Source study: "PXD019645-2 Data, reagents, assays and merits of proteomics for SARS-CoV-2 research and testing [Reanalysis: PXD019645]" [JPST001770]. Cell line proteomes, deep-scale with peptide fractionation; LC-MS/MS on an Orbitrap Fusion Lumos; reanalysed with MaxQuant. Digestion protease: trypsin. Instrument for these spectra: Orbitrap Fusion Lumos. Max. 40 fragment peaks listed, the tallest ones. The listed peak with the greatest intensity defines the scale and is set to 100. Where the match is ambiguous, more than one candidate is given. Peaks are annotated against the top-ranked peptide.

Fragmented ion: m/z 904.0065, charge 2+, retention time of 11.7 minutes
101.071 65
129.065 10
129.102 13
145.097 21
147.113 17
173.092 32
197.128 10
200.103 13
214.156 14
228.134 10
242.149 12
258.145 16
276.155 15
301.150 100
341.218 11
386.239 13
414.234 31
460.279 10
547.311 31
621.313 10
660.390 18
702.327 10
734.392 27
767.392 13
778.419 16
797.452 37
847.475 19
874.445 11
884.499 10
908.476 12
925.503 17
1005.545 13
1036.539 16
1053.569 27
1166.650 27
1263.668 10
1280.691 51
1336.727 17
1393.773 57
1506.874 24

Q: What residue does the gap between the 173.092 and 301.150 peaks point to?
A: The residue mass of glutamine (Q) is 128.059, which matches the gap of 128.058.

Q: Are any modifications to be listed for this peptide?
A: No modifications to list.

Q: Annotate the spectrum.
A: 101.071 (Imm-Q), 129.102 (y1-H2O+), 145.097 (a2+), 147.113 (y1+), 173.092 (b2+), 200.103 (internal AQ), 214.156 (internal QI-CO), 228.134 (internal LN), 242.149 (internal QI), 258.145 (y2-H2O+), 276.155 (y2+), 301.150 (b3+), 341.218 (internal ILN), 386.239 (a4+), 414.234 (b4+), 460.279 (y4+), 547.311 (y5+), 660.390 (y6+), 797.452 (y7+), 908.476 (y8-NH3+), 925.503 (y8+), 1036.539 (y9-NH3+), 1053.569 (y9+), 1166.650 (y10+), 1263.668 (y11-NH3+), 1280.691 (y11+), 1393.773 (y12+), 1506.874 (y13+)

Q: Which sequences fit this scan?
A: TAQILNLQQHLSALEK
Confidence: 99%
Other possibilities: n/a

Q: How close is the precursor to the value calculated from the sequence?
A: The deviation from the calculated m/z of 904.0072 is -0.8 ppm.